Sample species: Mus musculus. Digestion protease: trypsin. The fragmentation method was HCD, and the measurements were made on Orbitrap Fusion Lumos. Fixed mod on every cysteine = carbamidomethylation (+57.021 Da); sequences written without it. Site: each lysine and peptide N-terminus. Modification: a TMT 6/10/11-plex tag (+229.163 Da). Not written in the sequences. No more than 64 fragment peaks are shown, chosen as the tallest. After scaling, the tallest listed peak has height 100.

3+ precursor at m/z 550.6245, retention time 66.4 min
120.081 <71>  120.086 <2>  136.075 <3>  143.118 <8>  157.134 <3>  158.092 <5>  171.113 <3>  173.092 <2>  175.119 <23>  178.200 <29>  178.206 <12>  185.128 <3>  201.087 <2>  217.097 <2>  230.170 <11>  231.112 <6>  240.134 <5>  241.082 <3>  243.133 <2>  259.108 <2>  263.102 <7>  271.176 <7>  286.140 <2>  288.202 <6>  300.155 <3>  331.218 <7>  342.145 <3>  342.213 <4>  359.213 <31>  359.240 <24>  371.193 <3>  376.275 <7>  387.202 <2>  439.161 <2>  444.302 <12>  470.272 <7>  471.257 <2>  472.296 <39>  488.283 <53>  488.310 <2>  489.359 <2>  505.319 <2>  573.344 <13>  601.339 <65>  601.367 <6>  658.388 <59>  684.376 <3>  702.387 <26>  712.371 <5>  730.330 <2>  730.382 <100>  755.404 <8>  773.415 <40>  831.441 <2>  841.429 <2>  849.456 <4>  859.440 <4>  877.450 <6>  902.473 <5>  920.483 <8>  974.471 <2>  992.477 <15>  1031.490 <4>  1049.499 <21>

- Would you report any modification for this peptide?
  Nope.

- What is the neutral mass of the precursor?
  A neutral mass of 1648.852 Da follows from (m/z − 1.00728) × 3.

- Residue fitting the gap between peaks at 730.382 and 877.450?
  A difference of 147.068 is observed; it matches phenylalanine (F), residue mass 147.068.

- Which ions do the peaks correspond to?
  175.12 is y1, 288.20 is y2, 359.24 is y3, 488.28 is y4, 601.37 is y5, 658.39 is y6, 773.42 is y7, 920.48 is y8, 359.21 is b1, 472.30 is b2, 601.34 is b3, 730.38 is b4, 877.45 is b5, 992.48 is b6, 1049.50 is b7, 158.09 is y1-NH3, 271.18 is y2-NH3, 342.21 is y3-NH3, 470.27 is y4-H2O, 471.26 is y4-NH3, 755.40 is y7-H2O, 902.47 is y8-H2O, 712.37 is b4-H2O, 859.44 is b5-H2O, 974.47 is b6-H2O, 1031.49 is b7-H2O, 331.22 is a1, 444.30 is a2, 573.34 is a3, 702.39 is a4, 849.46 is a5, 143.12 is internal GL-CO, 157.13 is internal AL-CO, 171.11 is internal GL, 173.09 is internal EA-CO, 185.13 is internal AL, 201.09 is internal EA, 243.13 is internal IE, 263.10 is internal FD, 286.14 is internal DGL, 300.16 is internal GLE, 371.19 is internal GLEA, 120.08 is imm F, 230.17 is intact tag

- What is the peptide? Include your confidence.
  #1 EIEEFDGLEALR - 99%